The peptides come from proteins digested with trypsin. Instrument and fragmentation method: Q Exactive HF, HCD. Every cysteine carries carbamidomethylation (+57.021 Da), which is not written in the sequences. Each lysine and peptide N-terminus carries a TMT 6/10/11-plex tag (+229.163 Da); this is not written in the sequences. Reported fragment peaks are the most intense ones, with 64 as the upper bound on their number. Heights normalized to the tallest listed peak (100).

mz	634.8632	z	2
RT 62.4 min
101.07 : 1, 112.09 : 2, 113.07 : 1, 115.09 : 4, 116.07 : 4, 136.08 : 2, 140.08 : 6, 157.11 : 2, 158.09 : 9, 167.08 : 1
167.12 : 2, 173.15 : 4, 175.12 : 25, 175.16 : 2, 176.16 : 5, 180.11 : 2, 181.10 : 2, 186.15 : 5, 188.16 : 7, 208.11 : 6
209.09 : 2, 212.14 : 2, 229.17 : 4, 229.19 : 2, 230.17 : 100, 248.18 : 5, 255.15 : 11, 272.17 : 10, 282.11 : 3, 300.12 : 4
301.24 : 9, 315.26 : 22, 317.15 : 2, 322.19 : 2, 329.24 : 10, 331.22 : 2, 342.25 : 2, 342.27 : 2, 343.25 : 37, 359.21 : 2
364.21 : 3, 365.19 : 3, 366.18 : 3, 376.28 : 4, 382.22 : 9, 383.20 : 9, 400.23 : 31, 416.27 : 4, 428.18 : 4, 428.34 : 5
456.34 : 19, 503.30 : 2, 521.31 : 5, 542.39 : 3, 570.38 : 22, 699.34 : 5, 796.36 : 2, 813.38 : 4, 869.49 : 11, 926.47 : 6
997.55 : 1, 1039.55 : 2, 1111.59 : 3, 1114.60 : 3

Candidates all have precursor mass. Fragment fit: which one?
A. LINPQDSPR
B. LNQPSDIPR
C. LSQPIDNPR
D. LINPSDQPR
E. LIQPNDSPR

Answer: D
The b and y ion matches total 9 for A, 5 for B, 5 for C, 11 for D and 7 for E.

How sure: confident
Annotation:
- 230.17: intact tag
- 343.25: b(1)
- 400.23: y(3)
- 175.12: y(1)
- 570.38: b(3)
- 315.26: a(1)
- 456.34: b(2)
- 869.49: b(6)
- 255.15: y(2)-17
- 272.17: y(2)
- 383.20: y(3)-17
- 158.09: y(1)-17
- 382.22: y(3)-18
- 926.47: y(8)
- 699.34: y(6)
- 428.34: a(2)
- 300.12: internal PSD
- 428.18: internal PSDQ
- 813.38: y(7)
- 282.11: internal PSD-18
- 542.39: a(3)
- 112.09: immonium R-17
- 796.36: y(7)-17
- 157.11: y(1)-18
- 101.07: immonium Q
- 997.55: b(7)